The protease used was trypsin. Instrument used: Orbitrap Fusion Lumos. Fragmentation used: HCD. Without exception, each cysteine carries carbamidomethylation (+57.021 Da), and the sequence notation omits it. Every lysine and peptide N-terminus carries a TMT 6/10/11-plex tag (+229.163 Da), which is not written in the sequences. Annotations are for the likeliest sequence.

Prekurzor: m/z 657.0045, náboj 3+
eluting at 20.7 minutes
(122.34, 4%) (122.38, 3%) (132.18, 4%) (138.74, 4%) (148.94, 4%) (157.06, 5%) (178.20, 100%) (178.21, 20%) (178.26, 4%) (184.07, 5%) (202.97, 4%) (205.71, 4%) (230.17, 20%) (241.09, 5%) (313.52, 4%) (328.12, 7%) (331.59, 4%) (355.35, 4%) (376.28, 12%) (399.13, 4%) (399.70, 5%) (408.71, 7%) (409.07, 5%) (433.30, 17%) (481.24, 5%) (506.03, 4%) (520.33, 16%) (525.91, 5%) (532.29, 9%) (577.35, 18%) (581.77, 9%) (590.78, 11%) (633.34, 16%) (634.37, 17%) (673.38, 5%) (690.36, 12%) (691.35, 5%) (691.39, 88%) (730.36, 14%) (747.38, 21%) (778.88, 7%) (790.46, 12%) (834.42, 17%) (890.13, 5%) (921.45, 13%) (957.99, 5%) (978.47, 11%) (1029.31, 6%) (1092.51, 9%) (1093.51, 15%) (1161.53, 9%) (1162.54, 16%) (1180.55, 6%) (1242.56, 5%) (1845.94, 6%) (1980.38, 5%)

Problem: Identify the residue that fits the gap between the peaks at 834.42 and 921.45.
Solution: Peak-to-peak difference 87.03; matches serine (S), residue mass 87.03.

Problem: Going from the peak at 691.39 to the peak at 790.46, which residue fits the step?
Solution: That is a gap of 99.07, so it matches valine (V) (residue mass 99.07).

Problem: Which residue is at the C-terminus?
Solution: Lysine (K).

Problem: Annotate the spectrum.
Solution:
mz,ion
376.28,y(1) +K
433.30,y(2) +G
520.33,y(3) +S
577.35,y(4) +G
634.37,y(5) +G
691.39,y(6) +G
790.46,y(7) +V
532.29,b(3) +TNS
633.34,b(4) +T
690.36,b(5) +G
747.38,b(6) +G
834.42,b(7) +S
921.45,b(8) +S
978.47,b(9) +G
1092.51,b(10) +N
673.38,y(6)-H2O
730.36,b(6)-NH3
1161.53,b(11)-H2O
230.17,intact tag

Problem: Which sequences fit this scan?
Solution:
1. TNSTGGSSGNSVGGGSGK - 0.99

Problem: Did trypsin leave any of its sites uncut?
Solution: No missed cleavages.